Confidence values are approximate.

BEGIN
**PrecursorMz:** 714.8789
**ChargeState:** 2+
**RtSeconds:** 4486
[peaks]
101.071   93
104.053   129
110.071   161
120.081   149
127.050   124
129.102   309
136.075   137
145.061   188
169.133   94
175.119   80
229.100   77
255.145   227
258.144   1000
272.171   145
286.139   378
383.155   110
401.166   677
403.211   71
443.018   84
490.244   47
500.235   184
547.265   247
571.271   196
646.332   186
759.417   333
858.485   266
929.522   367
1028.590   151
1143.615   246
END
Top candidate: (cam)-DLDVAVLVGSMPR, probability 70%
Measured neutral mass: 1427.743 Da
Peak identities: 104.053: imm. M | 145.061: a1 | 175.119: y1 | 229.100: int MP | 255.145: y2-NH3 | 258.144: a2 | 272.171: y2 | 286.139: b2 | 383.155: b3-H2O | 401.166: b3 | 403.211: y3 | 490.244: y4 | 500.235: b4 | 547.265: y5 | 571.271: b5 | 646.332: y6 | 759.417: y7 | 858.485: y8 | 929.522: y9 | 1028.590: y10 | 1143.615: y11

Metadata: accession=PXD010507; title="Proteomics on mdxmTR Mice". Taxonomy: Mus musculus. Digestion of the proteins employed trypsin. These spectra were measured on Q Exactive.